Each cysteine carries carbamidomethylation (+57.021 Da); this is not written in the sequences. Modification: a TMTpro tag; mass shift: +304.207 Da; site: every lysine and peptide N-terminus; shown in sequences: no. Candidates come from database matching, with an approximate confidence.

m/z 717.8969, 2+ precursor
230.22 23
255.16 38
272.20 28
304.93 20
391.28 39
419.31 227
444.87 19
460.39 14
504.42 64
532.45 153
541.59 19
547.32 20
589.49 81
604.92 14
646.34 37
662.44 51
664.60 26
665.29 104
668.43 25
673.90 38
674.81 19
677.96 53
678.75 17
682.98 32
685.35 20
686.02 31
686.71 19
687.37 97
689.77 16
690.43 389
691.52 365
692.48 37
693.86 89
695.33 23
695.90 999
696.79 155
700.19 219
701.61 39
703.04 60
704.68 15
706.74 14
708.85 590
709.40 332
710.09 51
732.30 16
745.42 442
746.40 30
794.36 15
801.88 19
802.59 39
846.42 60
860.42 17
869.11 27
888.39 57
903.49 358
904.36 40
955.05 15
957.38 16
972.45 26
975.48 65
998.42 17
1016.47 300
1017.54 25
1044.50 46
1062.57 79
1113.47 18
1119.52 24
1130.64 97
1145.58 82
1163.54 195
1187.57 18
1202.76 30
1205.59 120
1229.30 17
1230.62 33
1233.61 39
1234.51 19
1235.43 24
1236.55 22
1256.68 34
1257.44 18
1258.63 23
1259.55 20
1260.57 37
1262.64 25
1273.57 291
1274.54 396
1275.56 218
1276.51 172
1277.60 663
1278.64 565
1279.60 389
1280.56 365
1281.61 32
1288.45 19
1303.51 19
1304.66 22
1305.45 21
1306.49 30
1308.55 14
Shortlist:
1. NLGTPTSSTPR | 99%
Molecular formula: C54[13C]7H104N16[15N]2O21 | Calculated mass: 1433.7799 Da | Explained intensity: 33% | Order taken from the database: P5-T6
Marked peaks:
255.16 y2-NH3
272.20 y2
391.28 a1
419.31 b1
504.42 a2
532.45 b2
547.32 y5
589.49 b3
662.44 a4
690.43 b4
708.85 p-H2O++
745.42 y7
746.40 y7 iso1
846.42 y8
888.39 b6
903.49 y9
904.36 y9 iso1
975.48 b7
1016.47 y10
1017.54 y10 iso1
1044.50 b8-H2O
1062.57 b8
1145.58 b9-H2O
1163.54 b9
1260.57 b10

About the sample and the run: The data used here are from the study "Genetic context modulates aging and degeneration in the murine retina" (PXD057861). The sample was prepared from Mus musculus. Experimental condition: material: retina; mixed conditions: nine mouse strains at 4, 12 and 18 months, both sexes, plus pooled carrier channel. enzyme=trypsin. Acquisition: CID on Orbitrap Eclipse. Fragment tolerance: 0.5 m/z.